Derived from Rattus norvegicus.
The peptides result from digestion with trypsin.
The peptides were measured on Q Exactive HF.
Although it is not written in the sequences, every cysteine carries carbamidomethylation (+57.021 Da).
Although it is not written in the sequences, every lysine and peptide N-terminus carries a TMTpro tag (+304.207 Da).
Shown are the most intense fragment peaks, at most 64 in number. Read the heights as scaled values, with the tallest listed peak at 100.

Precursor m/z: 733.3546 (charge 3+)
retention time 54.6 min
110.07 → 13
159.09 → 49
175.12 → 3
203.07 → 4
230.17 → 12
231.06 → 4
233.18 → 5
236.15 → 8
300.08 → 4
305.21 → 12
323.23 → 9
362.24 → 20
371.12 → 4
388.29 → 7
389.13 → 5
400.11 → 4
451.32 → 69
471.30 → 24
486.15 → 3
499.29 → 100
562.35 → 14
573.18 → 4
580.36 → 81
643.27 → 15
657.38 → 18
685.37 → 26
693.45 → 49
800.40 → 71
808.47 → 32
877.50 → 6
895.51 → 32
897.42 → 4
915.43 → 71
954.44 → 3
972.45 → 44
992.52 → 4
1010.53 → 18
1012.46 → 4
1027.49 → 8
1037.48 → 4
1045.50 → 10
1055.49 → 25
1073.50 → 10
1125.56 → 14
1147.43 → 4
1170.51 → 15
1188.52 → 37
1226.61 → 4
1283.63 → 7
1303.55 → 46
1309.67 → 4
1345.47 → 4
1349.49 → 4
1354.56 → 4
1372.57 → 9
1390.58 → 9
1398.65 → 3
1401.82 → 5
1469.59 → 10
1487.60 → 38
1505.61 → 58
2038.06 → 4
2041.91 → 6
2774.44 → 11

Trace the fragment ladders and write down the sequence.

A neutral mass of 2197.042 Da follows from the precursor at m/z 733.3546 with charge 3+.

y ions: C-terminus first, starting mass water plus a proton (19.018):
y1 451.32: +432.30 = K(+304.21)
y2 580.36: +129.04 = E
y3 693.45: +113.09 = L/I
y4 808.47: +115.02 = D
y5 895.51: +87.04 = S
y6 1010.53: +115.02 = D
y7 1125.56: +115.03 = a mass that would fit D
y8 1226.61: +101.05 = T
y9 1283.63: +57.02 = G
y10 1398.65: +115.02 = D
Last y ion to whole peptide (MH+): 799.40 = residues not identified by this step

b series (read from the N-terminus; start 1.007, a proton):
b1 362.24: +361.23 = G with the terminal +304.21
b2 499.29: +137.05 = H
b3 685.37: +186.08 = W
b4 800.40: +115.03 = D
b5 915.43: +115.03 = D
b6 972.45: +57.02 = G
b7 1073.50: +101.05 = T
b8 1188.52: +115.02 = a mass that would fit D
b9 1303.55: +115.03 = D
b10 1390.58: +87.03 = S
b11 1505.61: +115.03 = D
Whole peptide (MH+, less water) minus the last b ion: 674.43 = residues not identified by this step

That gives GHWDDGT<115.02>DSDLEK; these steps do not settle the rest. L is written for L/I.

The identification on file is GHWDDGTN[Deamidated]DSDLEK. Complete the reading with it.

- N[Deamidated]: calculated 115.027, observed 115.02
Whole peptide: calculated 2197.042 Da, measured 2197.042.

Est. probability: 99%
Identified fragments: {"110.07": "immonium H", "159.09": "immonium W", "203.07": "DS internal", "231.06": "DD internal", "305.21": "tag ion", "362.24": "b1", "389.13": "DDGT internal", "451.32": "y1", "471.30": "a2", "499.29": "b2", "562.35": "y2-H2O", "580.36": "y2", "643.27": "b9-H2O^2", "657.38": "a3", "685.37": "b3", "693.45": "y3", "800.40": "b4", "808.47": "y4", "877.50": "y5-H2O", "895.51": "y5", "897.42": "b5-H2O", "915.43": "b5", "954.44": "b6-H2O", "972.45": "b6", "992.52": "y6-H2O", "1010.53": "y6", "1045.50": "a7", "1055.49": "b7-H2O", "1073.50": "b7", "1125.56": "y7", "1170.51": "b8-H2O", "1188.52": "b8", "1226.61": "y8", "1283.63": "y9", "1303.55": "b9", "1372.57": "b10-H2O", "1390.58": "b10", "1398.65": "y10", "1487.60": "b11-H2O", "1505.61": "b11"}